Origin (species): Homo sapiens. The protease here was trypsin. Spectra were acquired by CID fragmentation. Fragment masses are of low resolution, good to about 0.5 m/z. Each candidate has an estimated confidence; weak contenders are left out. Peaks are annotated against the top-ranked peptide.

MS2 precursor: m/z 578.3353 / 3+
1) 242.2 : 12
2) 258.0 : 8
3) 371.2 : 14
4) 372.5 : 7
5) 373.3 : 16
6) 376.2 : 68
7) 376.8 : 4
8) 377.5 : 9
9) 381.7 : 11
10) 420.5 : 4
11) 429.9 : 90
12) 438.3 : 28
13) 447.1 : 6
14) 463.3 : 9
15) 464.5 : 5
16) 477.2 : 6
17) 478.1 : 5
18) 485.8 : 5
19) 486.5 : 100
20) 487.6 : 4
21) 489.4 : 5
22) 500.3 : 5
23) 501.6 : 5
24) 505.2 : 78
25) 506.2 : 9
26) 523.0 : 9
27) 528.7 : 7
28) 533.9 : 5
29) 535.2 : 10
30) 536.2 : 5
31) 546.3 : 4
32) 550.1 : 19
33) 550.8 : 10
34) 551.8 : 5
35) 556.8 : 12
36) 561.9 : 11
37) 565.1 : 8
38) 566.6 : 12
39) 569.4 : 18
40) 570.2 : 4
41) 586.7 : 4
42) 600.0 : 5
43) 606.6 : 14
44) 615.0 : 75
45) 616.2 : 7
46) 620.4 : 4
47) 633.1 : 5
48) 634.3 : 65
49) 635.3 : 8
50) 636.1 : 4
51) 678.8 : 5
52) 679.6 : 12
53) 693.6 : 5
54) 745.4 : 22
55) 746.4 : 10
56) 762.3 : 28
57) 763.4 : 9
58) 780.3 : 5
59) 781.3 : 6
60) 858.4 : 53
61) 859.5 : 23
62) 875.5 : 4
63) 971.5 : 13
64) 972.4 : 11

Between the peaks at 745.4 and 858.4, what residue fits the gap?
A residue mass of 113.1, that of leucine or isoleucine (L/I), matches the observed gap of 113.0.

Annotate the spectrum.
ion	m/z
b5++	373.3
y1	376.2
y4++	381.7
b6++	429.9
y5++	438.3
b7++	486.5
y2	505.2
y2 iso1	506.2
b3	535.2
b3 iso1	536.2
b8++	550.1
y8++	600.0
b9++	615.0
y3	634.3
y3 iso1	635.3
b10++	679.6
b5	745.4
b5 iso1	746.4
y4	762.3
y4 iso1	763.4
b6	858.4
b6 iso1	859.5
y5	875.5
b7	971.5

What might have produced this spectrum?
[+229.1629]-SSMPLILQEEK[+229.1629] (confidence 0.99)